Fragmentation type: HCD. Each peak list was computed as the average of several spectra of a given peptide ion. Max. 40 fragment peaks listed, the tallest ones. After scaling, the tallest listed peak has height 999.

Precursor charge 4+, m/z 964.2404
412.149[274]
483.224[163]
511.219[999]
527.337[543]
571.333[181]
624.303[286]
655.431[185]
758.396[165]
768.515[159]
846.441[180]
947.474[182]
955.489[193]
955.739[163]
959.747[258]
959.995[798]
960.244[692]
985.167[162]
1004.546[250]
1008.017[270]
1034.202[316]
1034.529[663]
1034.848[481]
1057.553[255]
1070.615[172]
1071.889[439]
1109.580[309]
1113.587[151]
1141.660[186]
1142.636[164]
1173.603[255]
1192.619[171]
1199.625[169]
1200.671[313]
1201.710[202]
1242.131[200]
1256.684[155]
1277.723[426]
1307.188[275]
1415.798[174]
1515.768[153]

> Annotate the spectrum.
527.34 y5 | 655.43 y6 +K | 768.52 y7 +L | 1070.62 y10 +GNM | 1141.66 y11 +A | 571.33 y11²⁺ | 1256.68 y12 +D | 758.40 y15²⁺ +GAM | 1008.02 y21²⁺ | 1057.55 y22²⁺ +V | 1173.60 y24²⁺ +TM | 1242.13 y25²⁺ +H | 947.47 y28³⁺ +DEL | 985.17 y29³⁺ +I | 1034.20 y30³⁺ +F | 1071.89 y31³⁺ +L | 1109.58 y32³⁺ +I | 1199.63 y35³⁺ +GNV | 412.15 b4-NH3 | 511.22 b5-NH3 | 624.30 b6-NH3 | 959.75 precursor-H2O⁴⁺ | 960.00 precursor-NH3⁴⁺ | 960.24 precursor-NH3⁴⁺+i | 1034.53 y30³⁺+i | 1034.85 y30³⁺+2i

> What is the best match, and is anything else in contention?
QEGNVILFIDELHTMVGAGKADGAMDAGNMLKPALAR (near certain, 99%)